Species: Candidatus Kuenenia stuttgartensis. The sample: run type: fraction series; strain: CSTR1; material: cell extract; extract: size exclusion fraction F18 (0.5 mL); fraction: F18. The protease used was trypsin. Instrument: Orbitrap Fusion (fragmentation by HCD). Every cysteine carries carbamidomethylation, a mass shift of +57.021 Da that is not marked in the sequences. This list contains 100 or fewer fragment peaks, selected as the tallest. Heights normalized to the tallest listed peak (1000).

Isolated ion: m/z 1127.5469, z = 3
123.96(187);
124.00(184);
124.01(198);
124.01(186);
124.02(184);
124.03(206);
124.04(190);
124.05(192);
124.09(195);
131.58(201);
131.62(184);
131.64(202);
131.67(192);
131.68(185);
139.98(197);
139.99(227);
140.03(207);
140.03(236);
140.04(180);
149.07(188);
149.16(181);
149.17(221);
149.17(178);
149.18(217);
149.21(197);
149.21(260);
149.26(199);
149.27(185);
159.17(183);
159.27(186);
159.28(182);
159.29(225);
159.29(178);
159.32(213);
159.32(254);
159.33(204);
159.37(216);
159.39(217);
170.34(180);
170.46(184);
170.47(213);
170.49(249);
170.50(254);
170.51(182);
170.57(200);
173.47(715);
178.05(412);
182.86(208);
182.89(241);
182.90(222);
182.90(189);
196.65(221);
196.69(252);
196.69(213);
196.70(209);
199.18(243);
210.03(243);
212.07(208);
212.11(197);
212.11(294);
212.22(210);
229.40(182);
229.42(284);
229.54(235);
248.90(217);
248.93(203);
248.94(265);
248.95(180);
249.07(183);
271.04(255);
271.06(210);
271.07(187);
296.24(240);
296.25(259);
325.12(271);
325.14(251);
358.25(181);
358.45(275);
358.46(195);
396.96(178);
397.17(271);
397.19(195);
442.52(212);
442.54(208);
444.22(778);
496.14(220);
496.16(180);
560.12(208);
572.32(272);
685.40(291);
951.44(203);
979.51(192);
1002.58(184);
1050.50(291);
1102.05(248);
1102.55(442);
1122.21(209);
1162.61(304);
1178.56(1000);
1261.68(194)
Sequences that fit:
- (pyro)-QIFGAEHANVQPNAGSQANMAVCFAVLKPGDR (good, 90%)
Modifications: cyclisation to pyroglutamate on the N-terminus; Monoisotopic mass: 3379.6190 Da; Error: -0.0 ppm; Explained intensity: 18%; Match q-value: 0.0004; Species: Kuenenia stuttgartiensis; Neutral mass: 3379.619 Da
Labelled peaks: 444.22 is y4; 572.32 is y5; 685.40 is y6; 951.44 is b9; 1002.58 is y9; 1050.50 is b10; 1102.05 is y21++; 1102.55 is y21++ M+1; 1162.61 is y10; 1178.56 is b11; 1261.68 is y11